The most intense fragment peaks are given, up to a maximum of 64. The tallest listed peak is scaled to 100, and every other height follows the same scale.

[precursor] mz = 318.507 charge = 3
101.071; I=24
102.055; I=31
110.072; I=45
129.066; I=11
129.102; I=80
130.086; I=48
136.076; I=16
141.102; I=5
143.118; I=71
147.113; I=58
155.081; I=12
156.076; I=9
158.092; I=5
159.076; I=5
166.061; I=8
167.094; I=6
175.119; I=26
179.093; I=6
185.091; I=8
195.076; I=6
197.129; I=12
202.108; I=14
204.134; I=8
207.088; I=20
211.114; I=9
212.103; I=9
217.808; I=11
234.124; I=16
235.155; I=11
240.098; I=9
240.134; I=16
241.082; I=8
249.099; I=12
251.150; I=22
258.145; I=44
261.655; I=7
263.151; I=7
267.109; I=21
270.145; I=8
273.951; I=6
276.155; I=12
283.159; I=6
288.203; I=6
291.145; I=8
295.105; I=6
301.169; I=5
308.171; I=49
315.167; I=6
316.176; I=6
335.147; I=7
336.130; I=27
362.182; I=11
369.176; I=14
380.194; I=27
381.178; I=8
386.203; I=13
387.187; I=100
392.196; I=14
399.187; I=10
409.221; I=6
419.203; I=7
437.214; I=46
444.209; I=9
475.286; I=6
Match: [Carbamidomethyl]-LHELQEK (confidence 0.55) or LH[Carbamidomethyl]ELQEK (confidence 0.10) or LHE[Carbamidomethyl]LQEK (confidence 0.05) or another sequence or form (confidence 0.30)
The site of the modification is ambiguous.
Precursor neutral mass: 952.499 Da
Fragment annotation for the first candidate: {"y1": 147.113, "y2": 276.155, "b2": 308.171, "b3": 437.214, "y1-H2O": 129.102, "y1-NH3": 130.086, "y2-H2O": 258.145, "y3-H2O": 386.203, "y3-NH3": 387.187, "b3-H2O": 419.203, "a1": 143.118, "a3": 409.221, "int HE-H2O": 249.099, "int HE": 267.109, "int HEL-H2O": 362.182, "int HEL": 380.194, "Imm-Q": 101.071, "Imm-E": 102.055, "Imm-H": 110.072}

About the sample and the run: Sample species: Homo sapiens. Digestion enzyme: trypsin. Measurements were performed with Q Exactive as the instrument.